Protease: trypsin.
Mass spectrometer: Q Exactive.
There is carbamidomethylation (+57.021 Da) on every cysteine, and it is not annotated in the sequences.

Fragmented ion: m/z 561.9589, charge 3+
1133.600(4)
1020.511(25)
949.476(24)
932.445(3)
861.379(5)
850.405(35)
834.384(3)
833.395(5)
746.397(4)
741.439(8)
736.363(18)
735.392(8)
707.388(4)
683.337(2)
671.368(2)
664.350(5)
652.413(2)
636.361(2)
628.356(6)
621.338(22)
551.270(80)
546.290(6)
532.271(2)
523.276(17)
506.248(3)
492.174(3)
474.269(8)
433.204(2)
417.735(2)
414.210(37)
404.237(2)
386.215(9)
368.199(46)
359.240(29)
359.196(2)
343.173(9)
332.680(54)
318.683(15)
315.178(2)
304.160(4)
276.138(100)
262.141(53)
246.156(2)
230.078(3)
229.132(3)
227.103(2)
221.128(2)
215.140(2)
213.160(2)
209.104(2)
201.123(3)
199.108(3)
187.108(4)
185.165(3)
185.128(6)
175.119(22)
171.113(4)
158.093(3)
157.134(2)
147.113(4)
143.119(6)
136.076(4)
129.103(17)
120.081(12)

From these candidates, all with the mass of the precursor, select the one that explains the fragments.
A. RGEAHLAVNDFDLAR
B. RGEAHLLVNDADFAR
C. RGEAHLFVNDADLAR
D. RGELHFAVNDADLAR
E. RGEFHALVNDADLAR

RGEAHLAVNDFDLAR, candidate A. b and y ions matched: 20 for A, 10 for B, 12 for C, 5 for D and 5 for E.

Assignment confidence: 0.99
Annotated peaks: 120.08 imm F; 143.12 int(AV-CO); 157.13 int(LA-CO); 158.09 y1-NH3; 171.11 int(AV); 175.12 y1; 185.13 int(LA); 209.10 int(AH); 229.13 y2-NH3; 230.08 int(ND); 246.16 y2; 276.14 b5(2+); 315.18 a3; 332.68 b6(2+); 343.17 b3; 359.20 b7-H2O(2+); 359.24 y3; 368.20 b7(2+); 386.22 a4; 414.21 b4; 417.74 b8(2+); 474.27 y4; 492.17 int(NDFD); 523.28 a5; 532.27 b10(2+); 551.27 b5; 621.34 y5; 636.36 a6; 664.35 b6; 735.39 b7; 736.36 y6; 850.41 y7; 932.45 y8-NH3; 949.48 y8; 1020.51 y9; 1133.60 y10